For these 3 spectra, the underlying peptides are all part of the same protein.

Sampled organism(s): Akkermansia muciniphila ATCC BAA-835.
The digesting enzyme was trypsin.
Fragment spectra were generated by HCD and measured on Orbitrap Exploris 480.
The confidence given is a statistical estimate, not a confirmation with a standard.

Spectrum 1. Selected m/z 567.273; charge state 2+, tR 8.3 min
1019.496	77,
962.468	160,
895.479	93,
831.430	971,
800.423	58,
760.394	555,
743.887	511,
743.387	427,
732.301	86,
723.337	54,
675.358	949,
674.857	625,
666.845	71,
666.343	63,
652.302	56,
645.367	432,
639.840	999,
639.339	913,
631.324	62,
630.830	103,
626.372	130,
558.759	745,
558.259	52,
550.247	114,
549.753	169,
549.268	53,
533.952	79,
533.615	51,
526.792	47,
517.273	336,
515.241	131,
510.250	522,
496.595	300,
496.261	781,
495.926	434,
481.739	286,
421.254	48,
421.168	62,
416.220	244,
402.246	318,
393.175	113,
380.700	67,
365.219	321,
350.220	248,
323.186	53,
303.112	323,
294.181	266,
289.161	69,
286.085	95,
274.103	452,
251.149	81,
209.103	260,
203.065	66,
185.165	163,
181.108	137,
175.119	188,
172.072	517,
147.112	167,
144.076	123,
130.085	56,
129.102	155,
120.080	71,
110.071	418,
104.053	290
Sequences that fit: {"NGMADKDINR": 0.99}
Fragment assignments: y1 175.119, y2 289.161, y3 402.246, y4 517.273, y5 645.367, y5^2+ 323.186, y6 760.394, y6^2+ 380.700, y7 831.430, y7^2+ 416.220, y8 962.468, y8^2+ 481.739, y9 1019.496, y9^2+ 510.250, b2 172.072, b3 303.112, b7 732.301, b3-17 286.085, a2 144.076, p-17^2+ 558.759, immonium M 104.053
Further peaks fit a co-eluting peptide: VLHAPERPGDVKHSR, 3+, precursor 566.64. Ions: b3 350.220, b4 421.254, y5 626.372, y8 895.479

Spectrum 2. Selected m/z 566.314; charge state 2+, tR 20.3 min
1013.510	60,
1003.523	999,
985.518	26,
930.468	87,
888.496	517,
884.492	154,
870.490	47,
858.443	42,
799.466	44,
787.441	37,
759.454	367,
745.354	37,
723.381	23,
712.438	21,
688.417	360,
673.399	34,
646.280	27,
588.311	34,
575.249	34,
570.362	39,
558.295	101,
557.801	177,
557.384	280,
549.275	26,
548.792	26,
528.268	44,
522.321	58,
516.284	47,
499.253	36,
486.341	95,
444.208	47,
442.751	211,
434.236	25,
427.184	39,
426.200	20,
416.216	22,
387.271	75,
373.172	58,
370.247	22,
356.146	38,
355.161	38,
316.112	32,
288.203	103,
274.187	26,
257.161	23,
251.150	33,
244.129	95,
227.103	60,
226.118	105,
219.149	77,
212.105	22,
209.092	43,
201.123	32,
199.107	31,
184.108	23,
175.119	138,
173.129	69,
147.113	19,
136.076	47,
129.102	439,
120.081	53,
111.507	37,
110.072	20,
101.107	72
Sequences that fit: {"KDEAMAVLVR": 0.99}
Fragment assignments: y1 175.119, y2 274.187, y3 387.271, y4 486.341, y6 688.417, y7 759.454, y8 888.496, y9 1003.523, b2 244.129, b3 373.172, b4 444.208, b5 575.249, b6 646.280, b7 745.354, b8 858.443, y2-17 257.161, y3-17 370.247, y8-18 870.490, y9-18 985.518, b2-18 226.118, b2-17 227.103, b3-18 355.161, b3-17 356.146, b4-18 426.200, b4-17 427.184, a1 101.107, a4 416.216, p-17^2+ 557.801, int. DEA 316.112

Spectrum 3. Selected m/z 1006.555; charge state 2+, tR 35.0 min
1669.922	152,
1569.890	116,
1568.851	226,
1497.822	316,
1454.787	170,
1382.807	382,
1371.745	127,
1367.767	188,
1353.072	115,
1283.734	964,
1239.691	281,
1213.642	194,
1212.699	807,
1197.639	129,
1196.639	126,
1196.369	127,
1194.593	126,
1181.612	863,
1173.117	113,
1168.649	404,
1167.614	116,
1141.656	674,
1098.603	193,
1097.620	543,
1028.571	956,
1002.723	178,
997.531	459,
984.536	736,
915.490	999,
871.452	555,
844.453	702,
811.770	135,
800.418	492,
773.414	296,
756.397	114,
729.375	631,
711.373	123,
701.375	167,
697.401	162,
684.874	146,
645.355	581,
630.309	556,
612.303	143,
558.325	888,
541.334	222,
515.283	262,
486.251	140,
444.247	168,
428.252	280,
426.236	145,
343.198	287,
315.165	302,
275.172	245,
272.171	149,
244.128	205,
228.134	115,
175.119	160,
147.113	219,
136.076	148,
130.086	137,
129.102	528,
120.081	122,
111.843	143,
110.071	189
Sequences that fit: {"KDVTADVAALLAAQSPSVQK": 0.99}
Fragment assignments: y1 147.113, y2 275.172, y5 558.325, y6 645.355, y7 773.414, y8 844.453, y9 915.490, y10 1028.571, y11 1141.656, y12 1212.699, y13 1283.734, y14 1382.807, y15 1497.822, y16 1568.851, y17 1669.922, b2 244.128, b3 343.198, b4 444.247, b5 515.283, b6 630.309, b7 729.375, b8 800.418, b9 871.452, b10 984.536, b11 1097.620, b12 1168.649, b13 1239.691, b14 1367.767, b15 1454.787, y1-18 129.102, y1-17 130.086, y7-17 756.397, b4-18 426.236, b6-18 612.303, b7-18 711.373, int. VQ 228.134, int. SVQ 315.165

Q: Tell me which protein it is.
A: General substrate transporter (Amuc_0419, B2UNE5).

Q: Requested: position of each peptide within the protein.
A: KDEAMAVLVR (228-237), KDVTADVAALLAAQSPSVQK (377-396), NGMADKDINR (428-437).

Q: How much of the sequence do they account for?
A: 40 of 653 residues, which is 6%.